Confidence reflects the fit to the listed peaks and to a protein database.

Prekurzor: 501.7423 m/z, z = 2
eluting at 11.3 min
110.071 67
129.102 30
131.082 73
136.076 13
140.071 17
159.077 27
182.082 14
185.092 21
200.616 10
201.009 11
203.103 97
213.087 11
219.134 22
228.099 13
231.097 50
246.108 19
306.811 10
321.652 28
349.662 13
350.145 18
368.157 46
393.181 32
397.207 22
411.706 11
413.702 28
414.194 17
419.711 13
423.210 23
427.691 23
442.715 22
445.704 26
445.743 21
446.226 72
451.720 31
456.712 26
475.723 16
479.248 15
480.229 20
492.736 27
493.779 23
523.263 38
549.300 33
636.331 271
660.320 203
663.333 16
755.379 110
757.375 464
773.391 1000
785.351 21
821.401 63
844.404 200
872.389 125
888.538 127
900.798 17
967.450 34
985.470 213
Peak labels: 182.082 -> y1 +Y, 523.263 -> y4 +RNA, 660.320 -> y5 +H, 757.375 -> y6 +P, 844.404 -> y7 +S, 159.077 -> b2 +SA, 246.108 -> b3 +S, 821.401 -> b8, 413.702 -> y7-H2O++, 414.194 -> y7-NH3++, 228.099 -> b3-H2O, 131.082 -> a2, 492.736 -> p-H2O++, 479.248 -> int. HRNA, 110.071 -> Imm-H, 136.076 -> Imm-Y
Leading candidate: SASPHRNAY (99%)
Calculated monoisotopic mass: 1001.4679 Da
From protein: Neurabin-1 (PPP1R9A, Q9ULJ8)
Position in protein: 15-23
Taxon: Homo sapiens
Observed mass: 1001.470 Da

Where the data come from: The sample was sourced from Homo sapiens. Recorded for this sample: material: primary tumor tissue (colon); clinical group: colorectal adenocarcinoma; extract: HLA class I peptides (W6/32 immunoprecipitation). The experiment did not involve protease digestion of the sample. Instrument: Orbitrap Ascend.